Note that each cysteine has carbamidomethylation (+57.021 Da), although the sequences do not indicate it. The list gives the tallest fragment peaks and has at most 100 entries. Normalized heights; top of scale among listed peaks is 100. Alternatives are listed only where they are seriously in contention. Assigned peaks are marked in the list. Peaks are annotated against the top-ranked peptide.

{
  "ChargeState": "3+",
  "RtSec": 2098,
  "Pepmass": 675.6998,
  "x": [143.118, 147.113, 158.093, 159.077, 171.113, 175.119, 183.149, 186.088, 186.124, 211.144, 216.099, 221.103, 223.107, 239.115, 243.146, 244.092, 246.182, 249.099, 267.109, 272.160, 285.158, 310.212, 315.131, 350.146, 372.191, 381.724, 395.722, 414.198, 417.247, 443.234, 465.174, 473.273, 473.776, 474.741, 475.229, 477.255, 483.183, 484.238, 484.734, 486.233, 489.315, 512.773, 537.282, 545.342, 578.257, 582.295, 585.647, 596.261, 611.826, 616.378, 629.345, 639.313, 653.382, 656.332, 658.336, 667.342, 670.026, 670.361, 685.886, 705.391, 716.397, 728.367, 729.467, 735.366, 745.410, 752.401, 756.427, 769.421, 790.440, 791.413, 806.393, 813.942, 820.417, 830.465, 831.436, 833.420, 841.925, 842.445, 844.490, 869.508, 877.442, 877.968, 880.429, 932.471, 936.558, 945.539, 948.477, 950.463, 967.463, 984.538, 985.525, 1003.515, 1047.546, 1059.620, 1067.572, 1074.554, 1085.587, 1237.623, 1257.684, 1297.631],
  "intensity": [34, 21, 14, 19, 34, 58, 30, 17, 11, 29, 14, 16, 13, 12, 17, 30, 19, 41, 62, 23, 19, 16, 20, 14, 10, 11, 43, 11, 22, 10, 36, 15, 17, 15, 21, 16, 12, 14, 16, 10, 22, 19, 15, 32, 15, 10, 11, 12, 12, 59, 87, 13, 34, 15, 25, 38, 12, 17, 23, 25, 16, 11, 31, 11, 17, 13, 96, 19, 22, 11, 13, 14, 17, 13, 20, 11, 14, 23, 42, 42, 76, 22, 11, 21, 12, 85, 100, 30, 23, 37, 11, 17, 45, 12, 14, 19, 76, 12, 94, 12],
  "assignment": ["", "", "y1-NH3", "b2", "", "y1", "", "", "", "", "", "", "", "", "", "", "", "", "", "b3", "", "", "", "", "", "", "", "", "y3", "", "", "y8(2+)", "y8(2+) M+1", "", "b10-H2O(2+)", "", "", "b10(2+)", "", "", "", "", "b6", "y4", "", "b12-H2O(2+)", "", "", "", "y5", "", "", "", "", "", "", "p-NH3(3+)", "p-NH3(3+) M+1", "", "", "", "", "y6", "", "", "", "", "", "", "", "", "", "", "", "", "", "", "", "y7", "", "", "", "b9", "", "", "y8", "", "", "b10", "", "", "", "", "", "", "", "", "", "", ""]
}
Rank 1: TGLAGHTQNSITDIAKLER (99%)
Modified residues: none
Matched intensity: 21%
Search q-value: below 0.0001
Precursor neutral mass: 2024.078 Da
Stretches of unproven order: T1-G2, A4-H6, T7-N9, L17-E18

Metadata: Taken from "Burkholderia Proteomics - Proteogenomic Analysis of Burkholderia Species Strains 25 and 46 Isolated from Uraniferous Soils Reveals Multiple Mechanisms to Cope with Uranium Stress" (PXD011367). Sample organism: Burkholderia sp. H5.7(2011). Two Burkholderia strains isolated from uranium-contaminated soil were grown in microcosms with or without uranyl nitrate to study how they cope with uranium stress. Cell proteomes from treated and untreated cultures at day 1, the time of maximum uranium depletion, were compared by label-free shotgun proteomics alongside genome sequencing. Conditions of this sample: strain: SRS-46; genome: SAMN08567954; material: cells; treatment: untreated (no uranium); dose: 0 µM uranium; time: 1 day; medium: 4 M medium with 0.04% yeast extract. The digestion used trypsin. These spectra were measured on Q Exactive.